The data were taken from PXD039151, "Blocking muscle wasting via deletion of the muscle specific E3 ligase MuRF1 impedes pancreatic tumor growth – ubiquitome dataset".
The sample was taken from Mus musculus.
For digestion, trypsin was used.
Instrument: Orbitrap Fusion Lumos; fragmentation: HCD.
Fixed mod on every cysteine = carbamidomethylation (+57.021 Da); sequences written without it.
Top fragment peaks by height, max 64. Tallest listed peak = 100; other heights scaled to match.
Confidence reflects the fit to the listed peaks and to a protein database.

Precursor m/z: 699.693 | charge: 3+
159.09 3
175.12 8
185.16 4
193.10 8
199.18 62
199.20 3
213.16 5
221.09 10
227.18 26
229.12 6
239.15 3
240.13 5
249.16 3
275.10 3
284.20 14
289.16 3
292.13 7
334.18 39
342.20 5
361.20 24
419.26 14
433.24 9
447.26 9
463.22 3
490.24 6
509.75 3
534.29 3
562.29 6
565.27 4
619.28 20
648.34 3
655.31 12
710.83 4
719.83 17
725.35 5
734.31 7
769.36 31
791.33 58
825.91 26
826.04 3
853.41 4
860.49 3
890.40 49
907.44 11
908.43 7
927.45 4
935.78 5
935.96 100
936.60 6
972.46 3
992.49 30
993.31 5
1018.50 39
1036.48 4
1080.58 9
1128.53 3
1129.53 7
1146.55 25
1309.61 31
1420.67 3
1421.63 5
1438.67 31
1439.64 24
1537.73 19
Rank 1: ILGYIVEYQKVGDEEWR
Confidence: 0.99
Close rivals: n/a
Molecular formula: C97H145N23O29
Matched intensity: 87%
Backbone bonds with an ion: 16 of 16
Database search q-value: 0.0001
Source protein: Titin (Ttn, A2ASS6)
Position in protein: 18933-18949
Observed mass: 2096.057 Da
Stretches of unproven order: none
Matched peaks:
  159.09 Imm-W
  175.12 y1
  185.16 internal-IV-28
  193.10 internal-GY-28
  199.18 a2
  213.16 internal-IV
  221.09 internal-GY
  227.18 b2
  229.12 internal-VE
  284.20 b3
  292.13 internal-YQ
  334.18 internal-LGY
  342.20 internal-IVE
  361.20 y2
  419.26 a4
  433.24 internal-GYIV
  447.26 b4
  490.24 y3
  509.75 y8(2+)
  565.27 y9-17(2+)
  619.28 y4
  655.31 y10(2+)
  710.83 y11-18(2+)
  719.83 y11(2+)
  734.31 y5
  769.36 y12(2+)
  791.33 y6
  825.91 y13(2+)
  890.40 y7
  907.44 y14(2+)
  935.96 y15(2+)
  992.49 y16(2+)
  1018.50 y8
  1128.53 y9-18
  1129.53 y9-17
  1146.55 y9
  1309.61 y10
  1421.63 y11-17
  1438.67 y11
  1537.73 y12